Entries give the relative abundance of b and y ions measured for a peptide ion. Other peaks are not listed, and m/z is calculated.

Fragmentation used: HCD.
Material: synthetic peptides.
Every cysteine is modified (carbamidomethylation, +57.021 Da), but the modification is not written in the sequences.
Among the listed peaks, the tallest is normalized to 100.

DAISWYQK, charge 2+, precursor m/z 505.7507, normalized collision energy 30
1. 711.35 100 <y5>
2. 824.43 32 <y6>
3. 187.07 28 <b2>
4. 438.23 20 <y3>
5. 624.31 19 <y4>
6. 275.17 10 <y2>
7. 300.16 7 <b3>
8. 147.11 7 <y1>
9. 412.72 4 <y6^2>
10. 387.19 3 <b4>
11. 356.18 1 <y5^2>

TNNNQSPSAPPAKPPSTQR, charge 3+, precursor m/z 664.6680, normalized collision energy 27
1. 667.36 100 <y13^2>
2. 710.88 80 <y14^2>
3. 539.80 73 <y10^2>
4. 888.95 46 <y17^2>
5. 685.36 44 <y6>
6. 831.93 32 <y16^2>
7. 216.10 30 <b2>
8. 774.91 24 <y15^2>
9. 572.24 14 <b5>
10. 444.18 14 <b4>
11. 343.19 13 <y6^2>
12. 1078.60 10 <y10>
13. 981.55 10 <y9>
14. 945.97 9 <y18^2>
15. 330.14 7 <b3>
16. 575.32 6 <y11^2>
17. 618.84 5 <y12^2>
18. 813.46 4 <y7>
19. 914.40 4 <b9>
20. 491.28 4 <y9^2>
21. 588.31 4 <y5>
22. 175.12 3 <y1>

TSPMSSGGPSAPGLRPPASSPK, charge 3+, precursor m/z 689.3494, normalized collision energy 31
1. 825.43 100 <y18^2>
2. 781.92 38 <y17^2>
3. 890.95 33 <y19^2>
4. 738.40 31 <y16^2>
5. 1106.63 31 <y11>
6. 681.38 25 <y14^2>
7. 244.17 20 <y2>
8. 709.89 18 <y15^2>
9. 939.48 18 <y20^2>
10. 553.82 13 <y11^2>
11. 683.37 10 <y7>
12. 189.09 8 <b2>
13. 147.11 7 <y1>
14. 589.34 4 <y12^2>
15. 1177.67 4 <y12>
16. 331.20 3 <y3>
17. 839.47 3 <y8>
18. 286.14 3 <b3>
19. 586.32 2 <y6>
20. 1009.58 2 <y10>
21. 418.23 2 <y4>
22. 417.18 2 <b4>
23. 1361.75 2 <y14>
24. 632.85 2 <y13^2>

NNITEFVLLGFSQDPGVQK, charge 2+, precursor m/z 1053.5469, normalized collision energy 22
1. 1062.52 100 <y10>
2. 528.31 46 <y5>
3. 1175.61 40 <y11>
4. 931.49 34 <b8>
5. 1288.69 32 <y12>
6. 858.43 30 <y8>
7. 1005.50 28 <y9>
8. 818.40 22 <b7>
9. 1387.76 19 <y13>
10. 1101.59 19 <b10>
11. 1248.66 15 <b11>
12. 275.17 14 <y2>
13. 643.34 12 <y6>
14. 719.34 12 <b6>
15. 342.18 9 <b3>
16. 572.27 9 <b5>
17. 1534.83 7 <y14>
18. 147.11 7 <y1>
19. 1764.92 7 <y16>
20. 443.22 7 <b4>

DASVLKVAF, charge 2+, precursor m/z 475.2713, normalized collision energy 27
1. 577.37 100 <y5>
2. 187.07 73 <b2>
3. 166.09 61 <y1>
4. 763.47 44 <y7>
5. 464.29 32 <y4>
6. 274.10 31 <b3>
7. 676.44 25 <y6>
8. 237.12 19 <y2>
9. 713.42 16 <b7>
10. 784.46 15 <b8>
11. 373.17 10 <b4>
12. 486.26 10 <b5>
13. 336.19 5 <y3>
14. 382.24 4 <y7^2>
15. 614.35 3 <b6>
16. 338.72 3 <y6^2>
17. 289.19 1 <y5^2>
18. 357.21 1 <b7^2>